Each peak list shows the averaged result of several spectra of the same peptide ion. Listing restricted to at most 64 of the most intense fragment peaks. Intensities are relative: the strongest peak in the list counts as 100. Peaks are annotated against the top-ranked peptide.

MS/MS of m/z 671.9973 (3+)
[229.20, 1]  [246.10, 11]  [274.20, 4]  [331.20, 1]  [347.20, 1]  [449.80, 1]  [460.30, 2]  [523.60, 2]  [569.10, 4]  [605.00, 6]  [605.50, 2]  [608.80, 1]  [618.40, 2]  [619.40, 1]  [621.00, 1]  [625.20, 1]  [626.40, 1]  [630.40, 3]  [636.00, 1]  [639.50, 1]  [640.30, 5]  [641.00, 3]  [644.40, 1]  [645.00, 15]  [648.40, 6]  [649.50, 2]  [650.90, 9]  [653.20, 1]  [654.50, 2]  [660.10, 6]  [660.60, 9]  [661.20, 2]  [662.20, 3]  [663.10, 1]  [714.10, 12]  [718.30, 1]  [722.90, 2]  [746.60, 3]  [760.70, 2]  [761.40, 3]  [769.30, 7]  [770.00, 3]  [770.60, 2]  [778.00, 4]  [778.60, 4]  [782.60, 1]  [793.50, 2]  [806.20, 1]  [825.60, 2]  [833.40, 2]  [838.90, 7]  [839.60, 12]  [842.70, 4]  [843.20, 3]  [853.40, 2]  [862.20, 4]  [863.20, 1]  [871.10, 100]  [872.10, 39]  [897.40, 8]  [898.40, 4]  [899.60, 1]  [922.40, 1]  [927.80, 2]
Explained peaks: 648.40 -> y6, 761.40 -> y7, 523.60 -> y9^2+, 605.00 -> y10^2+, 640.30 -> y11^2+, 714.10 -> y12^2+, 842.70 -> y14^2+, 871.10 -> y15^2+, 274.20 -> b2, 630.40 -> y6-H2O, 246.10 -> a2, 649.50 -> y6 isotope
Best candidate: C(+57.02)IGEQFAYM(+15.99)HLSTIISK, probability 0.99
Backbone bonds with an ion: 8 of 16 | Source protein: Lanosterol 14-alpha demethylase erg11 (erg11, Q09736) | Order not fixed by the main ion series: C1-I2, E4-Q5, M9-H10, S12-K17

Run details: The sample was sourced from Schizosaccharomyces pombe. Fragmentation technique: CID. Expect fragment mass errors of up to 0.5 m/z.